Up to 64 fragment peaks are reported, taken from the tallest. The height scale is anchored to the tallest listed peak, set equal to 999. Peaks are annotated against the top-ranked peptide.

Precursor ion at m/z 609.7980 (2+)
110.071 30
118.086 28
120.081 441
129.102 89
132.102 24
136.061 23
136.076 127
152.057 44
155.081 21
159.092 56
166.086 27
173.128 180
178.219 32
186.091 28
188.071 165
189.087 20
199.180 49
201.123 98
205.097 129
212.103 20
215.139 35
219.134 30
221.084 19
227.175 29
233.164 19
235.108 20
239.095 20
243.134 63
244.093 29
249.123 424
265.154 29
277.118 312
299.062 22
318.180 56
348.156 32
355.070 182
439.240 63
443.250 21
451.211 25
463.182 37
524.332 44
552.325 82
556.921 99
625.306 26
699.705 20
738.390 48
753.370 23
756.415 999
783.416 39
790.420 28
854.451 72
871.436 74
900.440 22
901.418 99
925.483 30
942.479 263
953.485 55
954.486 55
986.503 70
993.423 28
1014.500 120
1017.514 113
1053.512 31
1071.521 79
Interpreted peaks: y1 205.097, y2 318.180, y6 756.415, y7 871.436, y8 942.479, y9 1071.521, b2 277.118, b3 348.156, b4 463.182, b8 901.418, b8^2+ 451.211, b9 1014.500, y9-18 1053.512, a2 249.123, a9 986.503, int(PRGQ) 439.240, int(PRGQL) 552.325, immonium F 120.081, immonium W 159.092
Rank 1: FEADPRGQLW (0.99)
PTMs: none; Elemental formula: C56H79N15O16; Theoretical neutral mass: 1217.5829 Da; Precursor mass error: -1.2 ppm; Explained intensity: 60%; Bond coverage: 6 of 9; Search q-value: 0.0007; Protein match: UMP-CMP kinase 2, mitochondrial (CMPK2, Q5EBM0); Location: 164-173; Taxon: Homo sapiens; Stretches of unproven order: P5-Q8

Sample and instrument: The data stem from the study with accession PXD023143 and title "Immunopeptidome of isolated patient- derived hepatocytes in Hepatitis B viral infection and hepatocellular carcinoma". Species of origin: Homo sapiens. The sample: extract: HLA-I bound peptides (immunoprecipitation). No digest: the peptides were measured without adding a protease. How were the spectra acquired? On Orbitrap Fusion Lumos, using HCD.